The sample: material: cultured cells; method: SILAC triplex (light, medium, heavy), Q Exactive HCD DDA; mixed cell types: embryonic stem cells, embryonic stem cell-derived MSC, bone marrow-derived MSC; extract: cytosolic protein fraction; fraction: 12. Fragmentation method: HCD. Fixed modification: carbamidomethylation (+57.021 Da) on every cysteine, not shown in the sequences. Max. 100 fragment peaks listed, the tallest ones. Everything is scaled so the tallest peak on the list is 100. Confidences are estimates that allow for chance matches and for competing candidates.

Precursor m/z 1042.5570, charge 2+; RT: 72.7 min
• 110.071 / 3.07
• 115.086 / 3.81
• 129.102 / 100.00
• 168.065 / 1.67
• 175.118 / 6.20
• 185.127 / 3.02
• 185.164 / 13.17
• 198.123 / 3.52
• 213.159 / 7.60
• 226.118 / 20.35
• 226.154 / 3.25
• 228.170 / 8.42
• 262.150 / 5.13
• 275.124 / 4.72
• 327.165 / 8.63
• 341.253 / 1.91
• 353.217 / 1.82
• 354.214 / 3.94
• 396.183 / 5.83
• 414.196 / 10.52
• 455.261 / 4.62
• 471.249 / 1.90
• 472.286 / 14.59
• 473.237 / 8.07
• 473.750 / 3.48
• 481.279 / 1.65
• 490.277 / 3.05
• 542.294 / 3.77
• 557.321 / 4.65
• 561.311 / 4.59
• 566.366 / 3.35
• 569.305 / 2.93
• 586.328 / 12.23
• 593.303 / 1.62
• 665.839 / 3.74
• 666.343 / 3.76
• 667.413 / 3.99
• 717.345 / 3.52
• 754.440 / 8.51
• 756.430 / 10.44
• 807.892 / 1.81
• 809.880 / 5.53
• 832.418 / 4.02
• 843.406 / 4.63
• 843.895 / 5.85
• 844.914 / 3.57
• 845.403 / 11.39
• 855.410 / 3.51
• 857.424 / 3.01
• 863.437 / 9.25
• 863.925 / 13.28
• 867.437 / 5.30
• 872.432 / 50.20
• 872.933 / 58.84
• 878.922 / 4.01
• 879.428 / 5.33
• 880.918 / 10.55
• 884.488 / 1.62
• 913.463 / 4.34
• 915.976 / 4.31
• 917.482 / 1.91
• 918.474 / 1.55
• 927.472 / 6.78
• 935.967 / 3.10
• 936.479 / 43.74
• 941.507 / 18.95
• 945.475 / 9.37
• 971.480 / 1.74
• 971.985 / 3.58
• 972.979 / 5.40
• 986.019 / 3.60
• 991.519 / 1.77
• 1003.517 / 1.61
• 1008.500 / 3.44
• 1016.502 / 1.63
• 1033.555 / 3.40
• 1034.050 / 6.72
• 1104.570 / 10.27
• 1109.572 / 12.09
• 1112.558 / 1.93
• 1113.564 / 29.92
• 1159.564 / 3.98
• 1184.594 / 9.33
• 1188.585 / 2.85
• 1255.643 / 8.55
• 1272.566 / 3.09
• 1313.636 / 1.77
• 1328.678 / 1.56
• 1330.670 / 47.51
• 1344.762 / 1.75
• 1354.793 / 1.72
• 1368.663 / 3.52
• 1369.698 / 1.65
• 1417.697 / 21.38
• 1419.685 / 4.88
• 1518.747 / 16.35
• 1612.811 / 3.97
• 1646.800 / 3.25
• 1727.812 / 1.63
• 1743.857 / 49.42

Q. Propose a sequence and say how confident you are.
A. IVKPQTSPEYGQGINPISR
Posterior probability: 0.99

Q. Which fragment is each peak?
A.
m/z 872.933: y16++ isotope
m/z 872.432: y16++
m/z 1743.857: y16+
m/z 1330.670: y12+
m/z 936.479: y17++
m/z 1417.697: y13+
m/z 226.118: internal-PQ
m/z 941.507: y9+
m/z 1518.747: y14+
m/z 472.286: y4+
m/z 863.925: y16-NH3++
m/z 185.164: a2+
m/z 586.328: y5+
m/z 414.196: internal-PQTS
m/z 756.430: y7+
m/z 1104.570: y10+
m/z 863.437: y16-H2O++
m/z 327.165: internal-PQT
m/z 754.440: b7+
m/z 228.170: internal-VK
m/z 213.159: b2+
m/z 927.472: y17-H2O++
m/z 1034.050: p-NH3++
m/z 175.118: y1+
m/z 262.150: y2+
m/z 455.261: y4-NH3+
m/z 667.413: b6+
m/z 1612.811: b15+
m/z 354.214: internal-KPQ
m/z 666.343: y12++ isotope
m/z 665.839: y12++
m/z 986.019: y18++
m/z 1368.663: b13-NH3+
m/z 198.123: internal-PQ-CO
m/z 1033.555: p-H2O++
m/z 566.366: b5+
m/z 226.154: internal-KP
m/z 1646.800: y15+
m/z 569.305: y5-NH3+
m/z 341.253: b3+
m/z 1313.636: y12-NH3+
m/z 884.488: y8+
m/z 1328.678: b12+

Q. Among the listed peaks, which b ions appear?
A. b2, b3, b5, b6, b7, b12 and b15.